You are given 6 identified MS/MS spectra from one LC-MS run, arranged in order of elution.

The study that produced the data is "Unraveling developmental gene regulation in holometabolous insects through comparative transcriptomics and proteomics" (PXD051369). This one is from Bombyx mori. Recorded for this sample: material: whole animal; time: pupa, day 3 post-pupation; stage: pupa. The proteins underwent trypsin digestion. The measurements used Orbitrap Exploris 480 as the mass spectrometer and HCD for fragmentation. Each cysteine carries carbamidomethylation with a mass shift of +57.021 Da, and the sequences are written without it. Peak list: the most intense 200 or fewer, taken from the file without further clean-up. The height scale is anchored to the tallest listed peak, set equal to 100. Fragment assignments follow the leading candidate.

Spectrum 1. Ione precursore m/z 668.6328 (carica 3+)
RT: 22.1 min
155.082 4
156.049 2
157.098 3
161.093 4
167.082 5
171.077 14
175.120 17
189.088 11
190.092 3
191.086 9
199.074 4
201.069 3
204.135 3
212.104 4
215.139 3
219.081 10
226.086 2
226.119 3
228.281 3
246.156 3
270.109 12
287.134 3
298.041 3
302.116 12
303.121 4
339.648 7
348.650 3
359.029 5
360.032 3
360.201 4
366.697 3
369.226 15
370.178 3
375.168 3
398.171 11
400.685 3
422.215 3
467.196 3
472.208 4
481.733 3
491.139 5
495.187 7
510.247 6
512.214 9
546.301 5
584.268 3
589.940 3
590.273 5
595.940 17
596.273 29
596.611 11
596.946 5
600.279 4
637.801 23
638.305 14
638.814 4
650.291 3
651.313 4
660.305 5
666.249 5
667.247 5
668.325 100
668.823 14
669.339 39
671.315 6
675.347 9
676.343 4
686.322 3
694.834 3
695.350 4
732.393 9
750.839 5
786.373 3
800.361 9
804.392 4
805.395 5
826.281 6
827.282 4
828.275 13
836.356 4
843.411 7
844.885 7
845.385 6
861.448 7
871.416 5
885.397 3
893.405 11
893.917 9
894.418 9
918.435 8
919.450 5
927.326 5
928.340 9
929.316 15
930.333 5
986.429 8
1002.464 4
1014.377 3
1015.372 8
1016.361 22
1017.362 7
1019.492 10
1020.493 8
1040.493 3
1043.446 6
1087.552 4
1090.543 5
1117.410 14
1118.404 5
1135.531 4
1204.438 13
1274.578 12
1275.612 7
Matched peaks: 596.273 y16 3+ iso1, 637.801 y11 2+, 595.940 y16 3+, 175.120 y1, 638.305 y11 2+ iso1, 270.109 internal-PGD, 1274.578 y11, 596.611 y16 3+ iso2, 893.405 y16 2+, 398.171 internal-PGDQ, 189.088 a2, 1019.492 y8, 675.347 y5, 512.214 internal-PGDQN, 918.435 y7, 1020.493 y8 iso1, 844.885 y15 2+, 845.385 y15 2+ iso1, 510.247 y8 2+, 805.395 y6 iso1, 546.301 y4, 1090.543 y9, 596.946 y16 3+ iso3, 199.074 b2-H2O, 804.392 y6, 836.356 y15-NH3 2+, 1002.464 y8-NH3, 786.373 y6-H2O, 694.834 y12 2+, 686.322 y12-NH3 2+, 370.178 internal-NPSA, 190.092 a2 iso1
First choice: ESPGDQNPSATNEEENKR via the M+2 peak
ID confidence: confident
Protein match: Mucin-5AC (A0A8R2LWK7)

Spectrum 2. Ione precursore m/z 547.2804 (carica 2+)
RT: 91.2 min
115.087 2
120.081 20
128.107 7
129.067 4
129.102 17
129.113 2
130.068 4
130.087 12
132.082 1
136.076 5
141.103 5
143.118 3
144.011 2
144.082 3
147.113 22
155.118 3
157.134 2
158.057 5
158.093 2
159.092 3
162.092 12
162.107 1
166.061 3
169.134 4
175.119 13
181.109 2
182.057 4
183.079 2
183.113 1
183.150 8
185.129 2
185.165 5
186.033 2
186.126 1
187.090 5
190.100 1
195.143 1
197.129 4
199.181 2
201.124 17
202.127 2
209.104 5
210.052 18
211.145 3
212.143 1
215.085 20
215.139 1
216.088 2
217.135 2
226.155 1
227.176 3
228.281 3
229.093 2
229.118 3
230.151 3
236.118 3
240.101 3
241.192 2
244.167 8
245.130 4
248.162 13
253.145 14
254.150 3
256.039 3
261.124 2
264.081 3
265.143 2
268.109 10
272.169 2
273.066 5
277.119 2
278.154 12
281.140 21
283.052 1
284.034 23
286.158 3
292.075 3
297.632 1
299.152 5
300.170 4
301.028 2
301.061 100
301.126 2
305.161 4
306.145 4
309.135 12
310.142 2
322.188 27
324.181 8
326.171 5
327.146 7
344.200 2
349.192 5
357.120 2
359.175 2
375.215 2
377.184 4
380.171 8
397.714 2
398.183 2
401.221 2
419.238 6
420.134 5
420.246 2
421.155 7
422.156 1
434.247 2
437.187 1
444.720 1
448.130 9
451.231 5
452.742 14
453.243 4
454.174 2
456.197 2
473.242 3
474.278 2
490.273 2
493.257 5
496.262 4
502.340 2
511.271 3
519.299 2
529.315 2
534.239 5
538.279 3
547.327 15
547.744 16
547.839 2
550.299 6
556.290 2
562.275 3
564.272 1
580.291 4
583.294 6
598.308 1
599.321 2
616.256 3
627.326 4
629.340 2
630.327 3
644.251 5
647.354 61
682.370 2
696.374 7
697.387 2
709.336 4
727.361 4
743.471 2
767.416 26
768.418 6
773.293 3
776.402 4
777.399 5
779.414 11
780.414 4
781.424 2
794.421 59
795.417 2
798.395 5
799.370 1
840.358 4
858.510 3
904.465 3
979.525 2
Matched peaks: 322.188 internal-HAI, 767.416 y7, 147.113 y1, 120.081 imm(F), 129.102 y1-H2O, 452.742 y8 2+, 278.154 y2, 309.135 b2-H2O, 130.087 y1-NH3, 162.092 a1, 380.171 b3-H2O, 696.374 y6, 327.146 b2, 583.294 y5, 768.418 y7 iso1, 493.257 b4-H2O, 299.152 a2, 349.192 y3, 798.395 b7-H2O, 727.361 b6-H2O, 580.291 b5-H2O, 453.243 y8 2+ iso1, 496.262 y4, 306.145 internal-SFA, 904.465 y8, 511.271 b4, 538.279 parent-H2O 2+, 398.183 b3, 310.142 b2-H2O iso1, 261.124 y2-NH3, 598.308 b5, 437.187 internal-SFAM
First choice: [Acetyl]-FHAISFAMK
ID confidence: probable
Error: +3.3 ppm; Protein match: CHK kinase-like domain-containing protein (101744771, A0A8R2DNN7)

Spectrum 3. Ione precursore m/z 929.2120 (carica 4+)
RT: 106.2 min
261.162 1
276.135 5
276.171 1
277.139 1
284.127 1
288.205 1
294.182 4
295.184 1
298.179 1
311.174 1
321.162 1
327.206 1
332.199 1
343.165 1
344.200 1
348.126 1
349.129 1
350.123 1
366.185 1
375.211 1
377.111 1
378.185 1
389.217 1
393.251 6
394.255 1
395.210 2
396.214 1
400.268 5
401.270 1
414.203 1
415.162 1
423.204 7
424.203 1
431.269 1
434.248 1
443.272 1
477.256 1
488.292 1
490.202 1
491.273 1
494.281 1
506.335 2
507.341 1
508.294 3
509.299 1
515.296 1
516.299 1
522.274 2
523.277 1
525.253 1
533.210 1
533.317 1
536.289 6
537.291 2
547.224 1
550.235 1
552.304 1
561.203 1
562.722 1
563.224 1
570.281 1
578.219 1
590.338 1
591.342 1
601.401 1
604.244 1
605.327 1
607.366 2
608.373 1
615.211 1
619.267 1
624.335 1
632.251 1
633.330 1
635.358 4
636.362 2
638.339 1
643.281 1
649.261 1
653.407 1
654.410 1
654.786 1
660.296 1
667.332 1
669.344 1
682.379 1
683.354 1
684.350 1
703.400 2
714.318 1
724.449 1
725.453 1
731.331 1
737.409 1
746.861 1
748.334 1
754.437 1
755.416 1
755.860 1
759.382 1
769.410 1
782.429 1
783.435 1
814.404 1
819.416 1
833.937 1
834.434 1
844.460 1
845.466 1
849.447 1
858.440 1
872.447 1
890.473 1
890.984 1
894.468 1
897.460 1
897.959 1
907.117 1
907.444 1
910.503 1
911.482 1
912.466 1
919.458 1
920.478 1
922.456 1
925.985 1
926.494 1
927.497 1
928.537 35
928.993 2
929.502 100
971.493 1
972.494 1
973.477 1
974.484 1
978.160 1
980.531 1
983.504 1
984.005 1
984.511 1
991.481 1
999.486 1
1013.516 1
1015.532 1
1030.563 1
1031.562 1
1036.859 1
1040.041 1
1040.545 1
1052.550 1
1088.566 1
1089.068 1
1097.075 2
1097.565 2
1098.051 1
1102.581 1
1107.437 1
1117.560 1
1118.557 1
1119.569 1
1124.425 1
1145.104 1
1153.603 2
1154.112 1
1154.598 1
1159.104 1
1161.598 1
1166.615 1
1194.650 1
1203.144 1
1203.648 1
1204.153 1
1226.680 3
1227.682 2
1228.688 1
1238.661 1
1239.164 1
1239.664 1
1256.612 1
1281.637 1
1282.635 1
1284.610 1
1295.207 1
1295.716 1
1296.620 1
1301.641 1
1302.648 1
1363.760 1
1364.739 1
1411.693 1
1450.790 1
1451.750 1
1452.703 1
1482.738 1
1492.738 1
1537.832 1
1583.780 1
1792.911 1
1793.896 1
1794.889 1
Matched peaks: 400.268 y3, 1226.680 y11, 1153.603 y21 2+, 1097.075 y20 2+, 1227.682 y11 iso1, 926.494 y8-NH3, 983.504 y18 2+, 1154.112 y21 2+ iso1, 1203.648 y22 2+ iso1, 984.005 y18 2+ iso1, 578.219 b5, 515.296 y4, 925.985 y17 2+, 1203.144 y22 2+, 1040.545 y19 2+ iso1, 1238.661 y23 2+, 1040.041 y19 2+, 401.270 y3 iso1, 1124.425 b10, 1239.164 y23 2+ iso1, 561.203 b5-NH3, 844.460 y7, 890.473 y16 2+, 748.334 b7, 649.261 b6, 1228.688 y11 iso2, 1239.664 y23 2+ iso2, 1030.563 y9, 1204.153 y22 2+ iso2, 984.511 y18 2+ iso2, 1145.104 y21-NH3 2+, 1295.716 y24 2+ iso1, 769.410 y14 2+, 415.162 b4, 1363.760 y12, 1031.562 y9 iso1, 1450.790 y13, 1088.566 y20-NH3 2+, 833.937 y15 2+, 1537.832 y14, 834.434 y15 2+ iso1, 605.327 y11-NH3 2+, 414.203 internal-NLDA, 682.379 y12 2+, 343.165 internal-NLD, 516.299 y4 iso1, 1013.516 y9-NH3, 845.466 y7 iso1, 1089.068 y20-NH3 2+ iso1, 327.206 internal-VLN, 927.497 y8-NH3 iso1, 1194.650 y22-NH3 2+, 490.202 internal-DNM[Oxidation]L, 1295.207 y24 2+
First choice: ADNNYAVDNM[Oxidation]LAVLNLDALESSHPVSVTIDDPKR via the M+1 peak
ID confidence: confident
Protein match: Aminopeptidase (101745887, I3VR83)

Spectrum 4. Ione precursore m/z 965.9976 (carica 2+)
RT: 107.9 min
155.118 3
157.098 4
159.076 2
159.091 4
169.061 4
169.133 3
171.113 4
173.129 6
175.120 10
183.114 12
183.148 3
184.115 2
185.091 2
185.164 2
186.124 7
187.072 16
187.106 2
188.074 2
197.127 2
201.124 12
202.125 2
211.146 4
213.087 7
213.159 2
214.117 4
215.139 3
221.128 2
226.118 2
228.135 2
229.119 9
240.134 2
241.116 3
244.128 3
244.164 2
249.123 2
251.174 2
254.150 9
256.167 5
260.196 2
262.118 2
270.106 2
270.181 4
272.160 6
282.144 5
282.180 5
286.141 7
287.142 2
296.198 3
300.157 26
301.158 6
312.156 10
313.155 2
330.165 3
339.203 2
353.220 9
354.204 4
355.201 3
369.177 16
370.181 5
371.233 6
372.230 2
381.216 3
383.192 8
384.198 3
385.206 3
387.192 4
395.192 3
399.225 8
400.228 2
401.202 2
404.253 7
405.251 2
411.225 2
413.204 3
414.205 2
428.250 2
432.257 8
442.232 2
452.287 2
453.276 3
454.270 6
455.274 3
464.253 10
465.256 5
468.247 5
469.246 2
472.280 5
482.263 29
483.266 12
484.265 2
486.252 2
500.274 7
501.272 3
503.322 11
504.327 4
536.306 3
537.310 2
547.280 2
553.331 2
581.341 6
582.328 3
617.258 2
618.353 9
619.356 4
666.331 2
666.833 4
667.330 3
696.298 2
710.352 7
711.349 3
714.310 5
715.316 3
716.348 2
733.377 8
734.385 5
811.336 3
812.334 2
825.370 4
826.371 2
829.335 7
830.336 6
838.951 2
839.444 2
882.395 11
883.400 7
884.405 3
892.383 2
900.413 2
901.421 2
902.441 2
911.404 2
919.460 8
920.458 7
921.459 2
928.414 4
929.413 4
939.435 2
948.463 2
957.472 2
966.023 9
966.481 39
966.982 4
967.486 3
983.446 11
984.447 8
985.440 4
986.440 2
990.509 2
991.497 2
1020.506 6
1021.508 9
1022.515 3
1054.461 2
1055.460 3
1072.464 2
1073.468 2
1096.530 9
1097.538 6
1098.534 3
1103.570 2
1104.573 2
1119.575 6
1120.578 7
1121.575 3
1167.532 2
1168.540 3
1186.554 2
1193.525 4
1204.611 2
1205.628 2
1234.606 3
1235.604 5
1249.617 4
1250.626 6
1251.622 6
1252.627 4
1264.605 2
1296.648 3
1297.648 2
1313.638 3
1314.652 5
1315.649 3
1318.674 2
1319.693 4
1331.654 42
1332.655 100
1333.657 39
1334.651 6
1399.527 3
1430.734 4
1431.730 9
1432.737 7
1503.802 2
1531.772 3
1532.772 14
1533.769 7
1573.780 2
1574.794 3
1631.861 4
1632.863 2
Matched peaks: 1332.655 y12 iso1, 1331.654 y12, 1333.657 y12 iso2, 482.263 b5-H2O, 300.157 b3, 187.072 b2, 1532.772 y14 iso1, 483.266 b5-H2O iso1, 503.322 y5, 312.156 internal-VPD, 1431.730 y13 iso1, 618.353 y6, 1021.508 y9 iso1, 399.225 b4, 919.460 y8, 733.377 y7, 920.458 y8 iso1, 1120.578 y10 iso1, 404.253 y4, 1533.769 y14 iso2, 1432.737 y13 iso2, 500.274 b5, 371.233 a4, 1020.506 y9, 272.160 a3, 1119.575 y10, 301.158 b3 iso1, 1334.651 y12 iso3, 1314.652 y12-H2O iso1, 734.385 y7 iso1, 282.144 b3-H2O, 714.310 internal-PDVTWD, 472.280 a5, 1235.604 y11 iso1, 666.833 y12 2+ iso1, 619.356 y6 iso1, 169.061 b2-H2O, 159.091 imm(W), 504.327 y5 iso1, 270.181 internal-GIV, 1430.734 y13, 1234.606 y11, 381.216 b4-H2O, 413.204 internal-TVPD, 244.128 internal-VGS, 715.316 internal-PDVTWD iso1, 1531.772 y14, 1022.515 y9 iso2, 1121.575 y10 iso2, 1315.649 y12-H2O iso2, 1313.638 y12-H2O, 667.330 y12 2+ iso2, 921.459 y8 iso2, 400.228 b4 iso1, 666.331 y12 2+, 716.348 y7-NH3, 226.118 internal-VGS-H2O, 260.196 y2, 414.205 internal-TVPD iso1, 159.076 a2, 411.225 internal-VPDV, 484.265 b5-H2O iso2, 188.074 b2 iso1
First choice: EGIVTVPDVTWDDVGSLK via the M+1 peak
ID confidence: confident
Protein match: AAA+ ATPase domain-containing protein (A0A8R2HQM3)

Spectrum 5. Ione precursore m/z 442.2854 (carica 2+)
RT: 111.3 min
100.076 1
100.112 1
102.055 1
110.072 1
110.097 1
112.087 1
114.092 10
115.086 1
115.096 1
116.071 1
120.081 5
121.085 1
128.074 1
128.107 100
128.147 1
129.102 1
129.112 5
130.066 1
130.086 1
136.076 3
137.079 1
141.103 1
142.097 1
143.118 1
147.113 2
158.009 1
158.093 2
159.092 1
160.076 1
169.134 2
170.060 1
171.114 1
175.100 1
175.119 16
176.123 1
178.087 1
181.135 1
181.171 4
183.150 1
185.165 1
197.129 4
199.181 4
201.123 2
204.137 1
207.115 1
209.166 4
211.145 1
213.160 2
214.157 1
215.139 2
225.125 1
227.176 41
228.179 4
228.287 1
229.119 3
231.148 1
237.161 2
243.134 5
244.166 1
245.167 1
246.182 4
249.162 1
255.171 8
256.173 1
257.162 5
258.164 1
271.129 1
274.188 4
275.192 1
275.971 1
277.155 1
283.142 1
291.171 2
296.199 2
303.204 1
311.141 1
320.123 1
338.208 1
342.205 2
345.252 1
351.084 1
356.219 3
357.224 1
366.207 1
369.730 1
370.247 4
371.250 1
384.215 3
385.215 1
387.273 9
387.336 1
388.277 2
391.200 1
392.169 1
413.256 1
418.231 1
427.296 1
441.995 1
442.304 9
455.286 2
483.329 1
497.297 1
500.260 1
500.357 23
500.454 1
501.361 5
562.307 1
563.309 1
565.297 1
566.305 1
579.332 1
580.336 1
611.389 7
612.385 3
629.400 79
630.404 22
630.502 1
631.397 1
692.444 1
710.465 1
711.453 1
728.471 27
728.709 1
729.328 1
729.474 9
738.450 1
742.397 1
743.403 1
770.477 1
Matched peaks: 128.107 a1, 629.400 y5, 227.176 a2, 728.471 y6, 500.357 y4, 630.404 y5 iso1, 175.119 y1, 387.273 y3, 729.474 y6 iso1, 255.171 b2, 611.389 y5-H2O, 257.162 y2-NH3, 243.134 internal-EI, 129.112 a1 iso1, 501.361 y4 iso1, 228.179 a2 iso1, 370.247 y3-NH3, 274.188 y2, 384.215 b3, 356.219 a3, 229.119 internal-VE, 213.160 internal-LV, 237.161 b2-H2O, 158.093 y1-NH3, 215.139 internal-EI-CO, 388.277 y3 iso1, 342.205 internal-VEI, 201.123 internal-VE-CO, 455.286 internal-VEIL, 185.165 internal-LV-CO, 102.055 imm(E), 483.329 y4-NH3, 225.125 internal-EI-H2O, 256.173 b2 iso1, 112.087 imm(R-NH3), 385.215 b3 iso1, 371.250 y3-NH3 iso1, 710.465 y6-H2O, 275.192 y2 iso1, 357.224 a3 iso1, 497.297 b4, 176.123 y1 iso1, 258.164 y2-NH3 iso1, 366.207 b3-H2O
First choice: [Acetyl]-LVEILVR
ID confidence: probable
Error: +2.7 ppm; Protein match: Carboxypeptidase (101740973, A0A8R1WLE0)

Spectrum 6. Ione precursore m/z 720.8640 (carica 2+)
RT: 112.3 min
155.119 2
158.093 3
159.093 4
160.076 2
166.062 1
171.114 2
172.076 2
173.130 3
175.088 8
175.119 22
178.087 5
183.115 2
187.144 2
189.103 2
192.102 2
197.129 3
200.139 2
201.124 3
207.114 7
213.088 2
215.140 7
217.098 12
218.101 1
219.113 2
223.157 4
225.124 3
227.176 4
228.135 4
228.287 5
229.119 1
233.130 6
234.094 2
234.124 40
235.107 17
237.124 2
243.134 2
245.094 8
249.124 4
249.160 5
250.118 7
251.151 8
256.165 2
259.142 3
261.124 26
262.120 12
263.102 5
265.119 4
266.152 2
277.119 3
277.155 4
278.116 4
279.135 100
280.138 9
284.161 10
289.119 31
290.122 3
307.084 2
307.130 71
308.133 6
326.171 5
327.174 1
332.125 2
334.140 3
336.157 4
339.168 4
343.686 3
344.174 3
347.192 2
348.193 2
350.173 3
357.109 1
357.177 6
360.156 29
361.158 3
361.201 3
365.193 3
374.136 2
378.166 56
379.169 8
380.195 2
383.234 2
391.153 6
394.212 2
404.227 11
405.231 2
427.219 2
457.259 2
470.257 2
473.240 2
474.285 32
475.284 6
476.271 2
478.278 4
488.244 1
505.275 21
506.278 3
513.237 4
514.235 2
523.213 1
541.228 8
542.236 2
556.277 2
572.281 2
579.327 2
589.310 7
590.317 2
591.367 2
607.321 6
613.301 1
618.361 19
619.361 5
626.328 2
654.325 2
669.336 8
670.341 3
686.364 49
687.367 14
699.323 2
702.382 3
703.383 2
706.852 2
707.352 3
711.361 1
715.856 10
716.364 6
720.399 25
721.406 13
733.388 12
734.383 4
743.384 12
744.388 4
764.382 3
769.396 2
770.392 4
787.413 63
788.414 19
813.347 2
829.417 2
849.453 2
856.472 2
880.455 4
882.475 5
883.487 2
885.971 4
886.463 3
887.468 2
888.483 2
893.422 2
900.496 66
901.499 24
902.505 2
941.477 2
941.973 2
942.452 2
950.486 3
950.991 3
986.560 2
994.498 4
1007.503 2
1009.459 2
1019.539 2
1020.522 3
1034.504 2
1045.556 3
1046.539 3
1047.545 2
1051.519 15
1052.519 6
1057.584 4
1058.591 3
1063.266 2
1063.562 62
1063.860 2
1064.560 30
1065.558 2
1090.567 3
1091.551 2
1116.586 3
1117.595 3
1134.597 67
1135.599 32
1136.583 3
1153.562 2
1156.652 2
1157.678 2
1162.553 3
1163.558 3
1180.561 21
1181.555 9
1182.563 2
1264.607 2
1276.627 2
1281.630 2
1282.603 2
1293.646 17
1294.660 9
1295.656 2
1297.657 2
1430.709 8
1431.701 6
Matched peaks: 279.135 a2, 307.130 b2, 1134.597 y9, 900.496 y7, 787.413 y6, 1063.562 y8, 378.166 b3, 686.364 y5, 474.285 y3, 1135.599 y9 iso1, 289.119 b2-H2O, 1064.560 y8 iso1, 360.156 b3-H2O, 901.499 y7 iso1, 175.119 y1, 788.414 y6 iso1, 235.107 internal-YA, 687.367 y5 iso1, 280.138 a2 iso1, 669.336 y5-NH3, 379.169 b3 iso1, 541.228 b4, 589.310 y4, 215.140 internal-LT, 207.114 internal-YA-CO, 308.133 b2 iso1, 475.284 y3 iso1, 249.160 internal-YL-CO, 326.171 internal-PDL, 513.237 a4, 277.155 internal-YL, 159.093 imm(W), 770.392 y6-NH3, 1116.586 y9-H2O, 1046.539 y8-NH3, 361.158 b3-H2O iso1, 290.122 b2-H2O iso1, 361.201 y2, 158.093 y1-NH3, 350.173 a3, 197.129 internal-LT-H2O, 670.341 y5-NH3 iso1, 1117.595 y9-H2O iso1, 343.686 y5 2+, 201.124 internal-DL-CO, 1045.556 y8-H2O, 344.174 y2-NH3, 542.236 b4 iso1, 572.281 y4-NH3, 348.193 internal-AYL, 1065.558 y8 iso2, 427.219 internal-LTPD, 213.088 internal-PD, 902.505 y7 iso2, 1047.545 y8-NH3 iso1, 1297.657 y10, 187.144 internal-LT-CO, 590.317 y4 iso1, 457.259 y3-NH3, 394.212 y6 2+, 769.396 y6-H2O, 327.174 internal-PDL iso1, 229.119 internal-DL
First choice: [Acetyl]-TYAYLTPDLWR
ID confidence: probable
Error: +3.4 ppm; Protein match: Small ribosomal subunit protein uS5 (RpS2, Q5UAP3)